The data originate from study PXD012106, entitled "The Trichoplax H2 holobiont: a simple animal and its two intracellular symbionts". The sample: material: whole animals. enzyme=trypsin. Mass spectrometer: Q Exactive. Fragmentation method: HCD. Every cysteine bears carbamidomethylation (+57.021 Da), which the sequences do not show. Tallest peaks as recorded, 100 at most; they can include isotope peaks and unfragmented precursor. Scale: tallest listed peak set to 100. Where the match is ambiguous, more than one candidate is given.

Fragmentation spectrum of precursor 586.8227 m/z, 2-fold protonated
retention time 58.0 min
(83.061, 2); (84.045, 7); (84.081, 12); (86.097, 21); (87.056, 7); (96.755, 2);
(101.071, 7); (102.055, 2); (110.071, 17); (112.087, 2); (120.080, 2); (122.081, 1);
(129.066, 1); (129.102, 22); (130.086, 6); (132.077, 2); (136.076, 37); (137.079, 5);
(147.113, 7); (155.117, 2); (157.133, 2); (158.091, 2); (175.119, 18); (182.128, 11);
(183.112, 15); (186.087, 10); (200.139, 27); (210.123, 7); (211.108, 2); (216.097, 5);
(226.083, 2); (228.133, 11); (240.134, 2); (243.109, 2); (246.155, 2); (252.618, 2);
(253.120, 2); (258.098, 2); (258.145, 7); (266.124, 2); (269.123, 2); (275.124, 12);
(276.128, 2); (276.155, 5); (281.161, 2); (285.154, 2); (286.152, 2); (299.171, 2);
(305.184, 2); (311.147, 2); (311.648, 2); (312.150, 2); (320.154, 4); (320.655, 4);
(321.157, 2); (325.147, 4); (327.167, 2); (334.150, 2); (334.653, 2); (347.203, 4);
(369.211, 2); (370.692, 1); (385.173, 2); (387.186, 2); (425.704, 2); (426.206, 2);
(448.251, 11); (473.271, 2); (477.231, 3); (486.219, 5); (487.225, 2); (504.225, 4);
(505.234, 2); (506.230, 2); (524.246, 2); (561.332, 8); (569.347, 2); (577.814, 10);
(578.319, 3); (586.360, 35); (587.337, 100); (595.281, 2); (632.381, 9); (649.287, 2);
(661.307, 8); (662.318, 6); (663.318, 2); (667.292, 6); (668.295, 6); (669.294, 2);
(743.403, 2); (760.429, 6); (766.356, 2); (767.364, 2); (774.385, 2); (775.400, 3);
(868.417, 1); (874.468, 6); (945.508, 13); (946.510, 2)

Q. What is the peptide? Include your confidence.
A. QVANQAITTAR
Chance of being right: 99%
Competing matches: none

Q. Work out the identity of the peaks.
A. 84.045 Q-NH3 immonium, 86.097 L/I immonium, 87.056 N immonium, 101.071 a1, 112.087 R-NH3 immonium, 158.091 y1-NH3, 175.119 y1, 200.139 a2, 210.123 b2-H2O, 211.108 b2-NH3, 228.133 b2, 246.155 y2, 281.161 b3-H2O, 285.154 int VAN, 299.171 b3, 347.203 y3, 448.251 y4, 524.246 b5-NH3, 561.332 y5, 577.814 p-H2O++, 578.319 p-H2O++ isotope, 595.281 b6-NH3, 632.381 y6, 743.403 y7-NH3, 760.429 y7, 874.468 y8, 945.508 y9, 946.510 y9 isotope

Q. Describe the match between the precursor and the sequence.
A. Against the calculated m/z of 586.8227, the error is -0.1 ppm.

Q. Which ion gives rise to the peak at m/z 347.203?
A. It is y3 at m/z 347.203: the last 3 residues (TAR), charge 1+.

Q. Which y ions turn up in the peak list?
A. y1, y2, y3, y4, y5, y6, y7, y8 and y9.

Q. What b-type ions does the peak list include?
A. b2 and b3.